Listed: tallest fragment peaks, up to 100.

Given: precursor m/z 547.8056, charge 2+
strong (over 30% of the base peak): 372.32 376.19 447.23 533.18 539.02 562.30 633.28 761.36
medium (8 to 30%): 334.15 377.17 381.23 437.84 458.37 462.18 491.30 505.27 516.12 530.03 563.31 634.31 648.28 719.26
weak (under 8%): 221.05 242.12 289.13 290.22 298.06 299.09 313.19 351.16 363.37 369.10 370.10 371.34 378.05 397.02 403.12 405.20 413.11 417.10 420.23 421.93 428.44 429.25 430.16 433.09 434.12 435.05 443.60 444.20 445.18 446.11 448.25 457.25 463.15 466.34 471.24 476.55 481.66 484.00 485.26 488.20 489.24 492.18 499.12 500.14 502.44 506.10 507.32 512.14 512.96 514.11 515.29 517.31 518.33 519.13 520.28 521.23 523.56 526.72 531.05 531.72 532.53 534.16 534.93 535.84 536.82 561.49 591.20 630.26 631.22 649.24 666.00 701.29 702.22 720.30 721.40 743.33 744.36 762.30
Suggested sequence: YGIQADAK[TMT6plex] (0.99)
Modified residues: a TMT 6/10/11-plex tag on K8 | Formula: C46[13C]4H80N11[15N]O15 | Precursor error: -0.4 ppm | Bond coverage: 6 of 7 | Observed mass: 1093.597 Da | Stretches of unproven order: Y1-G2
Peak labels: 221.05: b2; 334.15: b3; 376.19: y1; 377.17: y1 isotope; 381.23: y5++; 437.84: y6++; 444.20: b4-H2O; 447.23: y2; 448.25: y2 isotope; 462.18: b4; 463.15: b4 isotope; 515.29: b5-H2O; 516.12: b5-NH3; 517.31: b5-NH3 isotope; 533.18: b5; 534.16: b5 isotope; 539.02: precursor-H2O++; 562.30: y3; 563.31: y3 isotope; 630.26: b6-H2O; 633.28: y4; 634.31: y4 isotope; 648.28: b6; 649.24: b6 isotope; 701.29: b7-H2O; 719.26: b7; 720.30: b7 isotope; 743.33: y5-H2O; 744.36: y5-NH3; 761.36: y5; 762.30: y5 isotope

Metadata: organism=Homo sapiens. Sample conditions: strain: SH-SY5Y; material: cell lysate; extract: streptavidin enrichment of probe-labelled proteins. The digesting enzyme was trypsin. Run on Orbitrap Fusion Lumos, fragmented with CID. The fragment scans are low resolution (about ±0.5 m/z).